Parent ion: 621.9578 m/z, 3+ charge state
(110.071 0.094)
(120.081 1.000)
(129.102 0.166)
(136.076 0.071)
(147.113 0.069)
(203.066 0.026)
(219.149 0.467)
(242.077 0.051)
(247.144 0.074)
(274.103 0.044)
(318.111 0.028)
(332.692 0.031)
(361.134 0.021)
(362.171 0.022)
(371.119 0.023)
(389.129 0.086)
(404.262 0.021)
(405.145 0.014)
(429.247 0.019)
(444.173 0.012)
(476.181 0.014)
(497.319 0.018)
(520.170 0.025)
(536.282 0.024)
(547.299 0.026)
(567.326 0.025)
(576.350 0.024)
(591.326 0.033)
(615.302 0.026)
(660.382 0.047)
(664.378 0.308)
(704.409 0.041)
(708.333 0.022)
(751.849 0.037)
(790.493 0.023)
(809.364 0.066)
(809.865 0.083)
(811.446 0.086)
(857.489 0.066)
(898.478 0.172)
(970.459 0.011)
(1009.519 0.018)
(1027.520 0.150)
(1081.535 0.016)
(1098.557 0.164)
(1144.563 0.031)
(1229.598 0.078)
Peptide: FVDSGEMAESFPYRTK [0.99]
Chemical formula: C83H122N20O27S
Calculated mass: 1862.8509 Da
Error: +0.4 ppm
Bond coverage: 12 of 15
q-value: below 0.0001
Protein: Histone acetyltransferase p300 (EP300, Q09472)
Location: 1343-1358
Organism: Homo sapiens
Precursor neutral mass: 1862.852 Da
Residues the ladder does not order: F1-V2, G5-E6, R14-T15
Peak assignments: 147.113: y1, 404.262: y3, 567.326: y4, 664.378: y5, 332.692: y5(2+), 811.446: y6, 898.478: y7, 1027.520: y8, 1098.557: y9, 1229.598: y10, 615.302: y10(2+), 708.333: y12(2+), 751.849: y13(2+), 809.364: y14(2+), 247.144: b2, 362.171: b3, 129.102: y1-18, 1009.519: y8-18, 1081.535: y9-17, 219.149: a2, 203.066: DS internal, 274.103: SGE internal, 318.111: GEM internal, 389.129: DSGE internal, 405.145: SGEM internal, 120.081: imm. F, 136.076: imm. Y, 809.865: y14(2+) 13C

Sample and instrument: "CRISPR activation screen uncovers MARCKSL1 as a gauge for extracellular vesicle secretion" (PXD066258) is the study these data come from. Sample organism: Homo sapiens. The proteins were cleaved with trypsin. Precursor fragmentation: HCD.